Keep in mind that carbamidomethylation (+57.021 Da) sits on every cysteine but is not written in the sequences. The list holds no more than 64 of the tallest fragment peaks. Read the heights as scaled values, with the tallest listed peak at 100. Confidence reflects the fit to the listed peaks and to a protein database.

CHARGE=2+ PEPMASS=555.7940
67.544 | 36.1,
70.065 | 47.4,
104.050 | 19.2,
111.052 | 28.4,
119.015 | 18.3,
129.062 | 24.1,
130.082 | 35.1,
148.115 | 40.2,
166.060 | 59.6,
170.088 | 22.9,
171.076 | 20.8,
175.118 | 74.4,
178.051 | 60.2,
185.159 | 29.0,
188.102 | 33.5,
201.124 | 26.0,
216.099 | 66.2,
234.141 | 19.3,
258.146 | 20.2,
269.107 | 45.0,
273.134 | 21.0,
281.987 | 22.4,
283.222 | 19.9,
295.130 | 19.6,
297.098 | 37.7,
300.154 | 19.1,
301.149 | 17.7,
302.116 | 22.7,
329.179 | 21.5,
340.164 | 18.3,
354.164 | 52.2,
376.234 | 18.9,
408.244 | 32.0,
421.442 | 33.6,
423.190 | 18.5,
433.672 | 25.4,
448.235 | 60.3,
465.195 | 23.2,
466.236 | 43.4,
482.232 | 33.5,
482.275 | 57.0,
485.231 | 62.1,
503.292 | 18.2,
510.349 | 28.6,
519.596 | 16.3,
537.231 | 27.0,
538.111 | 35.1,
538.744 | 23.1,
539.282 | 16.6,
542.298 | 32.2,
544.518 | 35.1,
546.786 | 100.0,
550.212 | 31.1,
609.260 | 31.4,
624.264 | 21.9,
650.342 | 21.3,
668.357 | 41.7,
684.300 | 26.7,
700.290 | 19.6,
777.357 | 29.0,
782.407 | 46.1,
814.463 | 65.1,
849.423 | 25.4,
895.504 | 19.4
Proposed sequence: NTLNWAVHR
Reliability: high
Other possibilities: n/a
Modifications: none
Chemical formula: C49H75N17O13
Calculated mass: 1109.5730 Da
Precursor mass error: +0.4 ppm
Explained intensity: 22%
Bond coverage: 5 of 8
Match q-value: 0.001
From protein: NADH dehydrogenase [ubiquinone] 1 beta subcomplex subunit 9 (L484_004478, W9R9D4)
Annotated peaks:
ion	m/z
y1	175.12
a2	188.10
b2	216.10
b3	329.18
y4	482.28
p-H2O++	546.79
y5	668.36
y6	782.41
y7	895.50

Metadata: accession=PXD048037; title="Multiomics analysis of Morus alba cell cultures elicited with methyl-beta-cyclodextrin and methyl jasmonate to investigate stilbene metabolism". Sample origin: Morus alba. Conditions of this sample: material: suspension culture cells; extract: total protein, phenol extraction, tryptic digest. The protease used was trypsin. Mass spectrometer: 6550 iFunnel Q-TOF LC/MS. Fragmentation method: CID.